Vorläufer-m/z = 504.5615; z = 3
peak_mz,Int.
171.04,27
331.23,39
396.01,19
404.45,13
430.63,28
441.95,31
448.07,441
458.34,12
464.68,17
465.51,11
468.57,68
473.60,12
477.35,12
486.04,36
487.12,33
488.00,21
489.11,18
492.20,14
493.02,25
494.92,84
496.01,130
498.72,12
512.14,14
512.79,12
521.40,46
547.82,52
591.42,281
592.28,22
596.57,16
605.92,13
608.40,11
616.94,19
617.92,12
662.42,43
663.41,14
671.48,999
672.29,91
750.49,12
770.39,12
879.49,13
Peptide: GIC(+57.02)SASEGFYHQR
Probability correct: 99%
Modified residues: carbamidomethylation on C3 | Elemental formula: C64H94N20O21S | Monoisotopic mass: 1510.6623 Da | Mass error: +0.2 ppm | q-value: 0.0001 | Order taken from the database: G1-I2, A5-S6, E7-R13
Peak assignments: 468.57 = y7++, 547.82 = y9++, 591.42 = y10++, 671.48 = y11++, 448.07 = y11+++, 171.04 = b2, 331.23 = b3, 662.42 = y11-H2O++

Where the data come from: Source species: Magallana gigas. Proteolysis was carried out with trypsin. Fragment tolerance: 0.5 m/z.